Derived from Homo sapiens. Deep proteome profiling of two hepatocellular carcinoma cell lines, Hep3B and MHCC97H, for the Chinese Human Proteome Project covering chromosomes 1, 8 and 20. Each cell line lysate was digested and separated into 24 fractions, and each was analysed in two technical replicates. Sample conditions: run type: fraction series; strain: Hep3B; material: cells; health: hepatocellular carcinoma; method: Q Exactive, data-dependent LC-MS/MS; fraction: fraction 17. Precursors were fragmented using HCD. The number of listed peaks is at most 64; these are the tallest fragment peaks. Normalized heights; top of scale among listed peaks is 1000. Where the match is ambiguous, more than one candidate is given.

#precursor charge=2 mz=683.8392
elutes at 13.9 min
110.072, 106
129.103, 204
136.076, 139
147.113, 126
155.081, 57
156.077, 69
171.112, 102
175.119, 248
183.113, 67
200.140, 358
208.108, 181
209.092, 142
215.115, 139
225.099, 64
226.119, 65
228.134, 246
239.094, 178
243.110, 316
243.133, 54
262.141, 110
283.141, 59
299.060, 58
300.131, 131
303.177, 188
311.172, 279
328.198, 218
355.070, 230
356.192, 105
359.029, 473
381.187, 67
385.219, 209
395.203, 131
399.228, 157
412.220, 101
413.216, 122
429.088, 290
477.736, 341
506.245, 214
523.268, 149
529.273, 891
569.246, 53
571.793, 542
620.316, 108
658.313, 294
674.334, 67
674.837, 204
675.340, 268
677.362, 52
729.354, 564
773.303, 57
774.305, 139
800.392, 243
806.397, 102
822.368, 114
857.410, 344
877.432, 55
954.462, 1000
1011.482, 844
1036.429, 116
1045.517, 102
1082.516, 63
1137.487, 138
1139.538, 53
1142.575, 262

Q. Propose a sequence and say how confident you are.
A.
1) LGGGAGPGAAEPEQR | 0.99

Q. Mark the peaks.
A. y_1 (175.119); y_2 (303.177); y_4 (529.273); y_5 (658.313); y_6 (729.354); y_7 (800.392); y_8 (857.410); y_9 (954.462); y_9^2 (477.736); y_10 (1011.482); y_10^2 (506.245); y_11 (1082.516); y_12 (1139.538); b_2 (171.112); b_3 (228.134); b_5 (356.192); b_6 (413.216); b_6-H2O (395.203); b_9-H2O (620.316); a_3 (200.140); a_5 (328.198); a_6 (385.219); prec-H2O^2 (674.837); int(GP) (155.081); int(AGP) (226.119); int(GGGA) (243.110); int(GAGP) (283.141); prec-H2O^2 M+1 (675.340)

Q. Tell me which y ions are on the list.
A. y1, y2, y4, y5, y6, y7, y8, y9, y10, y11 and y12.